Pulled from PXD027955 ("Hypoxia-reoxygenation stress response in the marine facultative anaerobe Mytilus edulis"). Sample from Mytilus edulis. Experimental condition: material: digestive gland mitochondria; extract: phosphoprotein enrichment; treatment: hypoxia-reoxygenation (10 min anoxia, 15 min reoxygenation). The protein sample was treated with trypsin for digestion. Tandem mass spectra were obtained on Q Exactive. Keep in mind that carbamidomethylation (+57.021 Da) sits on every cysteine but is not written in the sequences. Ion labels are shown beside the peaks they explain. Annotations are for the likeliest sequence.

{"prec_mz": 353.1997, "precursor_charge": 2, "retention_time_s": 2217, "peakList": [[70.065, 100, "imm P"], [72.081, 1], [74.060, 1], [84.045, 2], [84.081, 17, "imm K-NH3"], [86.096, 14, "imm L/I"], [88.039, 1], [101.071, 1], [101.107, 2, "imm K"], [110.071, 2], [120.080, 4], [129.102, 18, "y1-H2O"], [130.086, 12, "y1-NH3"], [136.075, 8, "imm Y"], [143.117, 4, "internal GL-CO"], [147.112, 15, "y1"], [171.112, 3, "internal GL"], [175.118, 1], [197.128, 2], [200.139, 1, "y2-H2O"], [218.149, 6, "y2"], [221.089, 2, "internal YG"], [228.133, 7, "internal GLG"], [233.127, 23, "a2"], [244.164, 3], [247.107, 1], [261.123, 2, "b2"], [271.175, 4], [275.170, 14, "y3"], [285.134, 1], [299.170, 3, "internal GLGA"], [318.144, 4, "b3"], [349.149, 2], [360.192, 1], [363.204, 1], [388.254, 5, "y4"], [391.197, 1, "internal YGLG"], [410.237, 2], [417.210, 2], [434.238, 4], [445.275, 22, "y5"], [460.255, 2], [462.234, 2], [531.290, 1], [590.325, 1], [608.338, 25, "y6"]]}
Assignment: PYGLGAK (0.99)
Modifications: none | Precursor error: -1.2 ppm | Share of listed intensity explained: 88% | Bond coverage: 6 of 6 | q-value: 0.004 | From protein: F-ATPase gamma subunit (MEDL_4040, A0A8S3PYB2) | Protein's organism: Mytilus edulis